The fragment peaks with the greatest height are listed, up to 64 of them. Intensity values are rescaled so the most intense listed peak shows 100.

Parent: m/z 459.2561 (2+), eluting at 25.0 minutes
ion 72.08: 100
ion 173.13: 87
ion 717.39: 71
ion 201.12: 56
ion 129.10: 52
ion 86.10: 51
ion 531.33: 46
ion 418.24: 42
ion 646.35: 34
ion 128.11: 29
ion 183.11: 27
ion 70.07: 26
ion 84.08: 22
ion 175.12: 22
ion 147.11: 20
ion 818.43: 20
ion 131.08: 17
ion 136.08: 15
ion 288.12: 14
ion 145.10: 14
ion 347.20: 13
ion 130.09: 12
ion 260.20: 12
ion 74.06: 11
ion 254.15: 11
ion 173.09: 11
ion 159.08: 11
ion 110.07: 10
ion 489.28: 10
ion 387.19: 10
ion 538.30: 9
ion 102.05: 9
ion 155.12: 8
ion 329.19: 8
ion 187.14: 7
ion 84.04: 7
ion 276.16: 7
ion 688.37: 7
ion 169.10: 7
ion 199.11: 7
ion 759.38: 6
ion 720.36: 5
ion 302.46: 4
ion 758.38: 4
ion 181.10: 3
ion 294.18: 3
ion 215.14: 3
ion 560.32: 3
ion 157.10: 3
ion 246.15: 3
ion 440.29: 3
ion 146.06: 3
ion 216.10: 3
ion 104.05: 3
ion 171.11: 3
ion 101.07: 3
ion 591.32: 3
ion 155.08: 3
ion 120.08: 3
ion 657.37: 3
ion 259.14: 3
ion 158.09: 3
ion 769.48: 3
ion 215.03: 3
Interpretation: VTADIAATR 0.99
Formula: C38H68N12O14
Precursor error: -0.2 ppm
Order not shown by the fragments: none
Fragment matches:
mz,ion
72.08,imm(V)
74.06,imm(T)
86.10,imm(L/I)
145.10,internal-TA-CO
155.08,internal-TA-H2O
158.09,y1-NH3
173.09,internal-TA
173.13,a2
175.12,y1
183.11,b2-H2O
201.12,b2
254.15,b3-H2O
259.14,y2-NH3
276.16,y2
288.12,internal-TAD
347.20,y3
387.19,b4
418.24,y4
531.33,y5
646.35,y6
717.39,y7
818.43,y8

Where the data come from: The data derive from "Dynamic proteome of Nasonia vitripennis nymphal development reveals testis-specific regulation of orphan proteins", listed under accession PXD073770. The analysed material came from Nasonia vitripennis. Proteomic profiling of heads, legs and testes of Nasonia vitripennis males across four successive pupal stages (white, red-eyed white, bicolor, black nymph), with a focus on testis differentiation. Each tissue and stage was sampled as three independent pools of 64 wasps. The proteins were cleaved with trypsin. Run on Q Exactive HF.